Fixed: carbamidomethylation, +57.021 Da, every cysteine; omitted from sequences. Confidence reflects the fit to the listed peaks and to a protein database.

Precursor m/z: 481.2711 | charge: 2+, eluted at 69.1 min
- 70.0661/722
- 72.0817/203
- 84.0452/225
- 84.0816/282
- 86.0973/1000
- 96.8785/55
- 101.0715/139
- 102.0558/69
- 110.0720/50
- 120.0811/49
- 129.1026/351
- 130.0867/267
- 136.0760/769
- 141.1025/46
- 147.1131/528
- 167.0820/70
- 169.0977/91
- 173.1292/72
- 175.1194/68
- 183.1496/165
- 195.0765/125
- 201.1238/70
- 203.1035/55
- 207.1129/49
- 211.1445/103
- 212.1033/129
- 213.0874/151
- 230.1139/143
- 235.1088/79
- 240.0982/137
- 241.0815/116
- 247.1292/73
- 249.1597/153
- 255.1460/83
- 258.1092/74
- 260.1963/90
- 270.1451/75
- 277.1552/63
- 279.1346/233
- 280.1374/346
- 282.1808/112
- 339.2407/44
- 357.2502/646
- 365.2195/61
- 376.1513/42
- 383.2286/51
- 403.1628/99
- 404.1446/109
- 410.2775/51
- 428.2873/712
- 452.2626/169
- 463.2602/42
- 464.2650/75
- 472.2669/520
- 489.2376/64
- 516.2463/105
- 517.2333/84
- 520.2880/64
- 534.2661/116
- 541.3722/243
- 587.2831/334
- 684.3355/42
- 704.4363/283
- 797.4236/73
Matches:
- QEYIAPIK (confidence 0.99)
Mods: none; Formula: C45H72N10O13; Error: -0.4 ppm; Bonds covered: 6 of 7; Observed mass: 960.528 Da
Fragment matches:
147.1131,y1 +K
260.1963,y2 +I
357.2502,y3 +P
428.2873,y4 +A
541.3722,y5 +I
704.4363,y6 +Y
258.1092,b2 +QE
129.1026,y1-H2O
130.0867,y1-NH3
339.2407,y3-H2O
410.2775,y4-H2O
240.0982,b2-H2O
241.0815,b2-NH3
403.1628,b3-H2O
404.1446,b3-NH3
516.2463,b4-H2O
517.2333,b4-NH3
587.2831,b5-H2O
684.3355,b6-H2O
797.4236,b7-H2O
101.0715,a1
230.1139,a2
472.2669,prec-H2O++
141.1025,internal AP-CO
169.0977,internal AP
183.1496,internal PI-CO
211.1445,internal PI
249.1597,internal YI-CO
277.1552,internal YI
282.1808,internal IAP
70.0661,immonium P
84.0452,immonium E-H2O
84.0816,immonium K-NH3
86.0973,immonium L/I
102.0558,immonium E
136.0760,immonium Y

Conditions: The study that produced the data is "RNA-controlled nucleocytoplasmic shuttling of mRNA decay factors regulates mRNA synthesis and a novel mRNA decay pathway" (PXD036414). Material from Saccharomyces cerevisiae was analysed. The sample: treatment: anti-FLAG pull-down (bait Xrn1-FLAG); extract: SDS-PAGE in-gel tryptic digest. Cleaved with trypsin. Setup: Q Exactive, HCD.